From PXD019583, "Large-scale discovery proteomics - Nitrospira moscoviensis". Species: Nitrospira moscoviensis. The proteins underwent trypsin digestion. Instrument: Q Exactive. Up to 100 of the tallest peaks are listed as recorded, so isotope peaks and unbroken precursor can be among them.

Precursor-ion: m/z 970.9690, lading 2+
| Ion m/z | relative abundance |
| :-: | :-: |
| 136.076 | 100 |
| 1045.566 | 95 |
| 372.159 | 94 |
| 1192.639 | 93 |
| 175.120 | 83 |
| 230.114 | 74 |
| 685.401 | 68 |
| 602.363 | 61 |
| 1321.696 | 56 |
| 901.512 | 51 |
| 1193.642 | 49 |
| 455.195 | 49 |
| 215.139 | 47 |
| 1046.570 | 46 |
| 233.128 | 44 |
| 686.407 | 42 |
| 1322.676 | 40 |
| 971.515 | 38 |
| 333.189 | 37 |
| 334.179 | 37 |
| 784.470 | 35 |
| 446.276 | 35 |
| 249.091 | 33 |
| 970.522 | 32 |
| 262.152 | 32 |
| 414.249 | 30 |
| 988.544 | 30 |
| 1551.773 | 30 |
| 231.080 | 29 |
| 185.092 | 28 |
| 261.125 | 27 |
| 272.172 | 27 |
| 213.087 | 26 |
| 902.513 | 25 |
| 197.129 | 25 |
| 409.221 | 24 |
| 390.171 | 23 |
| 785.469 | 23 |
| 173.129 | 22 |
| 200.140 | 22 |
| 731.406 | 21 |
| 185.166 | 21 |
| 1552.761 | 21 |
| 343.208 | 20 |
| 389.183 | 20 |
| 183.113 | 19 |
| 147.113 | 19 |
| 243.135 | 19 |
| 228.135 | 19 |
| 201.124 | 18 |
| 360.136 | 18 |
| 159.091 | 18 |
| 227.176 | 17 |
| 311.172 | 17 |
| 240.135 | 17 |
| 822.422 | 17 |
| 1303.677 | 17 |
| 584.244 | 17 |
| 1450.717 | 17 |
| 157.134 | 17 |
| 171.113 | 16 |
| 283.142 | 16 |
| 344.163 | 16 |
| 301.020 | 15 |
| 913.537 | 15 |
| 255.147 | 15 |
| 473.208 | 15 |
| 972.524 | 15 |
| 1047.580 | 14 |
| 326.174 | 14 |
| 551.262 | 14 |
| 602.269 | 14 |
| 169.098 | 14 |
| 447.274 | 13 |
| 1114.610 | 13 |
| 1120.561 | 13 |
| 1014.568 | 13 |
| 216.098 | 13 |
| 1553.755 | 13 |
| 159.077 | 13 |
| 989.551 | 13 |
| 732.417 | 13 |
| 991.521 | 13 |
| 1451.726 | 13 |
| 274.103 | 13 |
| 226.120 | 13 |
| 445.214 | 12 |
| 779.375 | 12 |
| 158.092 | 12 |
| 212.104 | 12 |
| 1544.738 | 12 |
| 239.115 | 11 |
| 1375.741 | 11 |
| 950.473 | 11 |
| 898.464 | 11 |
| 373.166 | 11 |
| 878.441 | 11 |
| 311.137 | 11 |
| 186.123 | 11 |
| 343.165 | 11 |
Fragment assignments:
175.120,y1
262.152,y2
333.189,y3
446.276,y4
602.363,y6
731.406,y7
901.512,y9
988.544,y10
1045.566,y11
1192.639,y12
1450.717,y14
1551.773,y15
243.135,b2
390.171,b3
158.092,y1-NH3
1303.677,y13-H2O
326.174,b3-CH4SO
372.159,b3-H2O
473.208,b4-H2O
215.139,a2
373.166,b3-H2O 13C
902.513,y9 13C
989.551,y10 13C
1046.570,y11 13C
1047.580,y11 13C2
1193.642,y12 13C
1451.726,y14 13C
Best candidate: EIM[+15.9949]TEEFGSGLEGVLASR
Probability: 0.99
Modified residues: oxidation on M3
Molecular formula: C82H133N21O31S
Error: +1.9 ppm
Protein's organism: Nitrospira moscoviensis
Neutral mass: 1939.923 Da